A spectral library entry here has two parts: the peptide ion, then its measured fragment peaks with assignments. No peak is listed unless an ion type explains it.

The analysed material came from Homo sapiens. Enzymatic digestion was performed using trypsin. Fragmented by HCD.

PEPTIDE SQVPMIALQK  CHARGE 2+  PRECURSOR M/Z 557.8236
129.104 2 y1-H2O
188.104 2 a2
199.073 9 b2-NH3
201.107 2 int PM-CO
216.100 100 b2
229.103 3 int PM
275.175 2 y2
315.169 15 b3
342.187 6 int PMI
388.258 3 y3
400.742 11 y7 2+
413.223 14 int PMIA
459.297 7 y4
526.311 9 int PMIAL
572.382 7 y5
654.370 6 int PMIALQ
703.426 3 y6
800.476 74 y7
899.547 11 y8
How sure: very high